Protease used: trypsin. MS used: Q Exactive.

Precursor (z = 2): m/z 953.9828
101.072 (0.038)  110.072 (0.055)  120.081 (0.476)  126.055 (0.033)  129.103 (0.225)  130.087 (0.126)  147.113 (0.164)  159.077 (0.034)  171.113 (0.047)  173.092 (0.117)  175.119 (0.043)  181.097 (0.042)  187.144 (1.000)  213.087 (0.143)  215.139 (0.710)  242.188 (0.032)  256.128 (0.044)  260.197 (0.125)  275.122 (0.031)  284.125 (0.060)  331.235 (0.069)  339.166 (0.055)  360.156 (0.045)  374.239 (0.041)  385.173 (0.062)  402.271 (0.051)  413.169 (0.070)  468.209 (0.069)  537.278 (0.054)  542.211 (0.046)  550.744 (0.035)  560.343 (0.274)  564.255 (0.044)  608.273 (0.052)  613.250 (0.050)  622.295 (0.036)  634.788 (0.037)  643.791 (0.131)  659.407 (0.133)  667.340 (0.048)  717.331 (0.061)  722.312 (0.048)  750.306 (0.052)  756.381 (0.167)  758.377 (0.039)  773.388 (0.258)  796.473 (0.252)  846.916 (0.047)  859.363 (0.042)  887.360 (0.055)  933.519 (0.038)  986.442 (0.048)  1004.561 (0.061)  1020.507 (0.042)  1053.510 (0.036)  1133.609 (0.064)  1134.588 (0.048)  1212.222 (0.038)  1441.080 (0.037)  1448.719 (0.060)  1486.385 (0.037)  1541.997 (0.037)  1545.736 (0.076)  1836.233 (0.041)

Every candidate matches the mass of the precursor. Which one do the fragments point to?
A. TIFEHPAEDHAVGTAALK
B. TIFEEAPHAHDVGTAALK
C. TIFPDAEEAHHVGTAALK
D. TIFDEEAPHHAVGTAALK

C
Matched b and y ions by option: 10 for A, 10 for B, 15 for C and 11 for D.

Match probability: 99%
Fragment annotation: imm(H) 110.072, imm(F) 120.081, y1-H2O 129.103, y1-NH3 130.087, y1 147.113, int(GT) 159.077, int(TA) 173.092, a2 187.144, int(PD) 213.087, b2 215.139, y2-H2O 242.188, y2 260.197, int(PDA) 284.125, y3 331.235, int(FPD) 360.156, y4 402.271, int(PDAE) 413.169, int(PDAEE) 542.211, y6 560.343, int(PDAEEA) 613.250, y7 659.407, y13++ 667.340, y15++ 773.388, y8 796.473, y16++ 846.916, y9 933.519, y10 1004.561, y11 1133.609, y14 1448.719